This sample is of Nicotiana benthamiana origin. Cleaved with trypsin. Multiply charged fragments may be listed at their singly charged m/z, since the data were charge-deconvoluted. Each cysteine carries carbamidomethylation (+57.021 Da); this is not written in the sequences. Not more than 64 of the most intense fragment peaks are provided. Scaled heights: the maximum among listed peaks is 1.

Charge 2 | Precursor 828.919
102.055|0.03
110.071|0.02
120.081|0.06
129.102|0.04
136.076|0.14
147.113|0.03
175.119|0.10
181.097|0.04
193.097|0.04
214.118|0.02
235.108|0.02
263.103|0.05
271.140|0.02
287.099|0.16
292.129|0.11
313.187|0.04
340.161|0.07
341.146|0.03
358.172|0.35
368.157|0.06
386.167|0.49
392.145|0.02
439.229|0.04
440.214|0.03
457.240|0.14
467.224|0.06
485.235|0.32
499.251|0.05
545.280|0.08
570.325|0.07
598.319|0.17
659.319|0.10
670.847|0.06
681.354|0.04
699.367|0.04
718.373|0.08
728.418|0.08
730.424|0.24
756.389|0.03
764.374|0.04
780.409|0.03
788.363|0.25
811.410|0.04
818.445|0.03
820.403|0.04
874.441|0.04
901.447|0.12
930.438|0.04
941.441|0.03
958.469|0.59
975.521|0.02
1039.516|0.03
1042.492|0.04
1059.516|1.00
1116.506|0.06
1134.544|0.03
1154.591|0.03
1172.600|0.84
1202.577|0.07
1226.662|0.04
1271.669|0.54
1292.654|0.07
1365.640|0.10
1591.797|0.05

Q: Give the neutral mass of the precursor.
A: Taking the proton mass 1.00728 off the m/z and then multiplying by 2 gives 1655.823 Da.

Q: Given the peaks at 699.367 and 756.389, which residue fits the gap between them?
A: Observed 57.022, residue mass 57.021, matched to glycine (G).

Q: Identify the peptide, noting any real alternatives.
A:
#1 N[Deamidated]GGGVVITGIENGGNAAR | 0.99

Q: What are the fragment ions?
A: y11 1059.516, y12 1172.600, y10 958.469, y13 1271.669, b5 386.167, a5 358.172, b6 485.235, y8 788.363, b7 598.319, b4 287.099, a6 457.240, y9 901.447, y7 659.319, y1 175.119, y6 545.280, a7 570.325, b5-H2O 368.157, b6-H2O 467.224, b8 699.367, b8-H2O 681.354, y11-NH3 1042.492, p-NH3^2+ 820.403, int GGVV 313.187, y10-NH3 941.441, b9 756.389, immonium E 102.055, y12-H2O 1154.591, int GGV 214.118, int GGGV 271.140

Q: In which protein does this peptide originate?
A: Uncharacterized protein LOC104230935 (LOC104230935, A0A1U7WU73, Nicotiana sylvestris), residues 110 to 127; the same sequence is also encoded elsewhere (other genes: 1).

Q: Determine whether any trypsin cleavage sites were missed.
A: No site was missed.

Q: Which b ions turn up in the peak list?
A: b4, b5, b6, b7, b8 and b9.

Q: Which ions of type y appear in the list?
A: y1, y6, y7, y8, y9, y10, y11, y12 and y13.